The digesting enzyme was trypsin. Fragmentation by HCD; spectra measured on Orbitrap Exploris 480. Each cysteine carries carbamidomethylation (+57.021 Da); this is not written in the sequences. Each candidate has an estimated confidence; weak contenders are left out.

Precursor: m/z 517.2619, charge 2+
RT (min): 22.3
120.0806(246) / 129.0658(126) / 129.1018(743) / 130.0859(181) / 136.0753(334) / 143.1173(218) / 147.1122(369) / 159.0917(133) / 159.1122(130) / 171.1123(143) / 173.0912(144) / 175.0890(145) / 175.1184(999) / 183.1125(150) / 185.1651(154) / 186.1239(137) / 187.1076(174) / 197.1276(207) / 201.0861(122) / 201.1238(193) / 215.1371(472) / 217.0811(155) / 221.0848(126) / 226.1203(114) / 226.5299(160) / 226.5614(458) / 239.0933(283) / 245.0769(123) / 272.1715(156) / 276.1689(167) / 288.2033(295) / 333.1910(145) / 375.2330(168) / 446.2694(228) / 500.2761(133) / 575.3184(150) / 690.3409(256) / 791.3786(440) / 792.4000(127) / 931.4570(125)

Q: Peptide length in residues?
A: Number of residues: 9.

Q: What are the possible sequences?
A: {"ELTDEAVTR": "99%"}

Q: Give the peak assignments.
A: {"y1": 175.1184, "a2": 215.1371, "y2": 276.1689, "y3": 375.2330, "y4": 446.2694, "y5": 575.3184, "y6": 690.3409, "y7": 791.3786}

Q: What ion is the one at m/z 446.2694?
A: The signal at m/z 446.2694 corresponds to y4, namely the last 4 residues (AVTR), charge 1+.

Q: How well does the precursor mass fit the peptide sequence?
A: The m/z calculates to 517.2617, so the error is +0.5 ppm.

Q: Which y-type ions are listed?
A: y1, y2, y3, y4, y5, y6 and y7.